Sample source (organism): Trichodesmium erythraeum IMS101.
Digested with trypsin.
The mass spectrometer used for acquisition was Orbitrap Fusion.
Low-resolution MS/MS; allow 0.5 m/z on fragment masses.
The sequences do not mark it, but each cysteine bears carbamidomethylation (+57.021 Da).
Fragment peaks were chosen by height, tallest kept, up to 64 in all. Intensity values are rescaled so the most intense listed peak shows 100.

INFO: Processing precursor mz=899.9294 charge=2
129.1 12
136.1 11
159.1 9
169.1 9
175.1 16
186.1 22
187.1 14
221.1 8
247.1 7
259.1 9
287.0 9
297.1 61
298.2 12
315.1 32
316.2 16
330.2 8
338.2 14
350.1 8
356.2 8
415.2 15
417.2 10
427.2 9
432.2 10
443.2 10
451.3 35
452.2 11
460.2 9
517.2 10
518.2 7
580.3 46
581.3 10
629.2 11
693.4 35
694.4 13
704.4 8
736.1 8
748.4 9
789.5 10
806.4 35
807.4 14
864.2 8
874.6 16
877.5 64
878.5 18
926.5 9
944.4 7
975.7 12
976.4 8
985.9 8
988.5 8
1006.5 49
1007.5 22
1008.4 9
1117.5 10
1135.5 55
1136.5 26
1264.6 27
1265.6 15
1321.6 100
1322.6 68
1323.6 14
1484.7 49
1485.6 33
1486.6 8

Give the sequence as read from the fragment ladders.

The precursor at m/z 899.9294, charge 2+, has a neutral mass of 1797.844 Da.

y series read C-terminus first; origin at water plus a proton (19.018):
y1 175.1: +156.1 = R
y2 338.2: +163.1 = Y
y3 451.3: +113.1 = L/I
y4 580.3: +129.0 = E
y5 693.4: +113.1 = L/I
y6 806.4: +113.0 = L/I
y7 877.5: +71.1 = A
y8 1006.5: +129.0 = E
y9 1135.5: +129.0 = E
y10 1264.6: +129.1 = E
y11 1321.6: +57.0 = G
y12 1484.7: +163.1 = Y
What remains between the final y ion and the whole peptide (MH+)? 314.2 = a gap (could be K/Q + W, in either order)

With a proton (1.007) as the starting point, the b ladder from the N-terminus reads:
b? 187.1: +186.1 = a gap (could be W, or A + D, or E + G, or S + V, in either order)
b? 315.1: +128.0 = K/Q

Partial sequence: {186.1}(K/Q)YGEEEALLELYR. L = Leu or Ile.

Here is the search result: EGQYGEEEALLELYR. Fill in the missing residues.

EG accounts for the 186.1 gap (calc. 186.064).
The whole peptide comes to 1797.842 Da, against 1797.844 measured.

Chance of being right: 0.99
Fragment assignments: 136.1 is immonium Y, 159.1 is a2, 169.1 is b2-H2O, 175.1 is y1, 187.1 is b2, 287.0 is a3, 297.1 is b3-H2O, 315.1 is b3, 338.2 is y2, 451.3 is y3, 452.2 is y3 iso1, 460.2 is b4-H2O, 517.2 is b5-H2O, 580.3 is y4, 581.3 is y4 iso1, 693.4 is y5, 694.4 is y5 iso1, 789.5 is y6-NH3, 806.4 is y6, 807.4 is y6 iso1, 877.5 is y7, 878.5 is y7 iso1, 976.4 is b9-NH3, 988.5 is y8-H2O, 1006.5 is y8, 1007.5 is y8 iso1, 1117.5 is y9-H2O, 1135.5 is y9, 1136.5 is y9 iso1, 1264.6 is y10, 1265.6 is y10 iso1, 1321.6 is y11, 1322.6 is y11 iso1, 1484.7 is y12, 1485.6 is y12 iso1